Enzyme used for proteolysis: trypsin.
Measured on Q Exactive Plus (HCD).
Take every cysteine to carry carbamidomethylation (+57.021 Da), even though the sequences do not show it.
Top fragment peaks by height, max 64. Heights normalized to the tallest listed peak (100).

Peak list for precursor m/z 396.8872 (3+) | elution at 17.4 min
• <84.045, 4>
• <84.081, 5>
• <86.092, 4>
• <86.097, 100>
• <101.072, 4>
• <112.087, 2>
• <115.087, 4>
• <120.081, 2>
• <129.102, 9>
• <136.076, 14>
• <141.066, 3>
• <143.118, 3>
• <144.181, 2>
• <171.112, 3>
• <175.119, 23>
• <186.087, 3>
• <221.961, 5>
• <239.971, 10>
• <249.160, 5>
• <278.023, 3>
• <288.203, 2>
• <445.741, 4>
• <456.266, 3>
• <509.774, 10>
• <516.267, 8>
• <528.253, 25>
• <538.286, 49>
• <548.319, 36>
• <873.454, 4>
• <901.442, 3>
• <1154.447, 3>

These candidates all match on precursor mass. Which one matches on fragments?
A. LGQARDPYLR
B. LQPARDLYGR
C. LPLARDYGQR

Option A.

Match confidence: 0.99
Fragment assignments:
mz,ion
84.05,Imm-Q-NH3
86.10,Imm-L/I
101.07,Imm-Q
112.09,Imm-R-NH3
136.08,Imm-Y
143.12,a2
171.11,b2
175.12,y1
186.09,GQ internal
288.20,y2
445.74,y7++
509.77,y8++
538.29,y9++
548.32,y4
873.45,y7-NH3
901.44,b8